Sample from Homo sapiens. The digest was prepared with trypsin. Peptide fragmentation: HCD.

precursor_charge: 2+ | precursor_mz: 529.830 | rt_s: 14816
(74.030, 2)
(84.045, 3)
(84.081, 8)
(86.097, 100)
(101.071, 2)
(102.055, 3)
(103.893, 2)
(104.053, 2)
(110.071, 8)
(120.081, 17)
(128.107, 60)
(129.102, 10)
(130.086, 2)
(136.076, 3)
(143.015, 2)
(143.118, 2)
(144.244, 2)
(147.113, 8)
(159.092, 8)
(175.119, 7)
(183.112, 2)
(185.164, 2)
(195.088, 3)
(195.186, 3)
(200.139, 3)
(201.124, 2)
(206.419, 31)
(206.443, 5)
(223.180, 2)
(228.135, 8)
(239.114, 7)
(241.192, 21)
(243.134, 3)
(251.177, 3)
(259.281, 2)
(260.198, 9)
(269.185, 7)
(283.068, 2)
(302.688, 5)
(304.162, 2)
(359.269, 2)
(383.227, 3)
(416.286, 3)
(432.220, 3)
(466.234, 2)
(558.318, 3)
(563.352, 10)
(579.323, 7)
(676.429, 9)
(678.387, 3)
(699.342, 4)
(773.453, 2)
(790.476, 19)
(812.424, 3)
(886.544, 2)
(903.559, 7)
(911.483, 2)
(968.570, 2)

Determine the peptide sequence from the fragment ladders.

With m/z 529.830 and charge 2+, the precursor has a neutral mass of 1057.645 Da.

From a start of water plus a proton (19.018), the y ions read from the C-terminal end:
y1 147.113: +128.095 = K
y2 260.198: +113.085 = L/I
y3 359.269: +99.071 = V
y4 416.286: +57.017 = G
y5 563.352: +147.066 = F
y6 676.429: +113.077 = L/I
y7 790.476: +114.047 = N
y8 903.559: +113.083 = L/I
Whole peptide (MH+) minus the last y ion: 155.09 = L/I with the terminal +42.01

b-ion ladder, read starting at the N-terminus, from a single proton (1.007):
b 269.185: +268.178 = a stretch of undetermined residues
b 383.227: +114.042 = N

Answer: the peptide is [Acetyl]-ILNIFGVIK, with calculated mass 1057.654 Da. The ladders do not distinguish L from I.

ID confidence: 99%
Labelled peaks:
147.113 → y1+
260.198 → y2+
359.269 → y3+
416.286 → y4+
563.352 → y5+
676.429 → y6+
790.476 → y7+
903.559 → y8+
269.185 → b2+
383.227 → b3+
129.102 → y1-H2O+
130.086 → y1-NH3+
773.453 → y7-NH3+
886.544 → y8-NH3+
251.177 → b2-H2O+
128.107 → a1+
241.192 → a2+
200.139 → int. LN-CO
228.135 → int. LN
304.162 → int. FGV
432.220 → int. NIFG
84.081 → imm(K-NH3)
86.097 → imm(L/I)
120.081 → imm(F)